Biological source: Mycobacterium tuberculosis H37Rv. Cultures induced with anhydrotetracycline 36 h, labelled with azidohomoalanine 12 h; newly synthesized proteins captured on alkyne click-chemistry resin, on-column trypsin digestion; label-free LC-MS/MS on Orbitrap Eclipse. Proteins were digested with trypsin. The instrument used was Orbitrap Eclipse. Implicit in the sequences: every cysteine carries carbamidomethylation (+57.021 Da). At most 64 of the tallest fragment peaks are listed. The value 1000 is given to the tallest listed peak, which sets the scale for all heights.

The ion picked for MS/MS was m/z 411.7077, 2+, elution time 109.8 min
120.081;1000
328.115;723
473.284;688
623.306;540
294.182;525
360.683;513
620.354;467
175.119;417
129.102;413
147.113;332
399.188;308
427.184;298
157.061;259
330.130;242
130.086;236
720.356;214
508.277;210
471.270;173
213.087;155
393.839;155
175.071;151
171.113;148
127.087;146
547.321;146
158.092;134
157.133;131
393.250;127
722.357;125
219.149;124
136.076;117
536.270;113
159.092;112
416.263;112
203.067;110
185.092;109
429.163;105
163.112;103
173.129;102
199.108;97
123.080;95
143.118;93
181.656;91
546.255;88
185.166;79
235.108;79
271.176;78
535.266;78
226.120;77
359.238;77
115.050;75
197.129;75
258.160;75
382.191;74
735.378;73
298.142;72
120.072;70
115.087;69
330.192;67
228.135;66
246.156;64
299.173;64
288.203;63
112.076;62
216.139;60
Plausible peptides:
- SDFGQIR (near certain, 98%)
Calculated monoisotopic mass: 821.4032 Da
Mass error: -2.8 ppm
Matched intensity: 28%
Residues whose order the peaks leave open: none
Peak identities:
120.081;1000 immonium F
328.115;723 ?
473.284;688 y4
623.306;540 ?
294.182;525 ?
360.683;513 ?
620.354;467 y5
175.119;417 y1
129.102;413 ?
147.113;332 ?
399.188;308 ?
427.184;298 ?
157.061;259 ?
330.130;242 ?
130.086;236 ?
720.356;214 ?
508.277;210 ?
471.270;173 ?
213.087;155 ?
393.839;155 ?
175.071;151 a2
171.113;148 ?
127.087;146 ?
547.321;146 ?
158.092;134 y1-NH3
157.133;131 ?
393.250;127 ?
722.357;125 ?
219.149;124 ?
136.076;117 ?
536.270;113 ?
159.092;112 ?
416.263;112 y3
203.067;110 b2
185.092;109 ?
429.163;105 ?
163.112;103 ?
173.129;102 ?
199.108;97 ?
123.080;95 ?
143.118;93 ?
181.656;91 ?
546.255;88 ?
185.166;79 ?
235.108;79 ?
271.176;78 y2-NH3
535.266;78 ?
226.120;77 ?
359.238;77 ?
115.050;75 ?
197.129;75 ?
258.160;75 ?
382.191;74 ?
735.378;73 y6
298.142;72 ?
120.072;70 ?
115.087;69 ?
330.192;67 ?
228.135;66 ?
246.156;64 ?
299.173;64 int(GQI)
288.203;63 y2
112.076;62 ?
216.139;60 ?
Another precursor seems to contribute: TPDDVFK, 2+, precursor 411.21. Ions: y1 147.113, b2 199.108, y2 294.182, y3 393.250, b4 429.163, y4 508.277, y5 623.306, y6 720.356